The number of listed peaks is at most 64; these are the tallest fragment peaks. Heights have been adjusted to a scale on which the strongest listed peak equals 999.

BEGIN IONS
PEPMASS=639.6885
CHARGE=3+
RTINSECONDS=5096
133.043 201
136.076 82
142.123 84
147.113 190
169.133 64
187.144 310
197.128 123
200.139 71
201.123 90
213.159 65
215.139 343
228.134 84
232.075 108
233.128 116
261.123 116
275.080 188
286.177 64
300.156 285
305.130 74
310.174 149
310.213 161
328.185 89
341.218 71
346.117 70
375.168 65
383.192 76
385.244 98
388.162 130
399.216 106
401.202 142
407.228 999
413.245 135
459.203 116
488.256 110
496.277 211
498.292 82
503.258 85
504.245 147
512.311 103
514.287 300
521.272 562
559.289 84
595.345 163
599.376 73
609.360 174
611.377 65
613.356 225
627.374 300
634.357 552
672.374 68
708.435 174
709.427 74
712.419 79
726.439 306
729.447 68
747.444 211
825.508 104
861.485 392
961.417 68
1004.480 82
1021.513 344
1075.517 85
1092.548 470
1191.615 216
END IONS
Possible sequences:
- LTLADIVVAC(+57.02)NLLNPYK - 99%
Modified residues: carbamidomethylation on C10 | Elemental formula: C87H145N21O25S | Calculated monoisotopic mass: 1916.0441 Da | Share of listed intensity explained: 81% | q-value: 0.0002 | Organism: Psylliodes chrysocephalus | Measured neutral mass: 1916.044 Da
Peak identities:
133.04,imm(C(cam))
136.08,imm(Y)
147.11,y1
187.14,a2
197.13,b2-H2O
200.14,NL-CO internal
213.16,IV internal
215.14,b2
228.13,NL internal
232.08,AC(+57.02) internal
233.13,PY-CO internal
261.12,PY internal
275.08,C(+57.02)N internal
286.18,TLA internal
300.16,LAD internal
310.17,y2
310.21,b3-H2O
328.19,DIV internal
341.22,NLL internal
346.12,AC(+57.02)N internal
375.17,NPY internal
401.20,TLAD internal
407.23,y3
459.20,AC(+57.02)NL internal
496.28,b5-H2O
503.26,y4-H2O
504.25,y4-NH3
514.29,b5
521.27,y4
599.38,a6
609.36,b6-H2O
627.37,b6
634.36,y5
708.44,b7-H2O
726.44,b7
747.44,y6
825.51,b8
861.49,y7
1004.48,y8-NH3
1021.51,y8
1075.52,y9-NH3
1092.55,y9
1191.62,y10

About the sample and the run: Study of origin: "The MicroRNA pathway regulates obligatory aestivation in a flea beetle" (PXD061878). Organism(s): Psylliodes chrysocephalus. Recorded for this sample: material: whole body, adult females (pool of 4). Peptides were produced with trypsin as the protease. MS2 spectra: HCD, acquired on Q Exactive.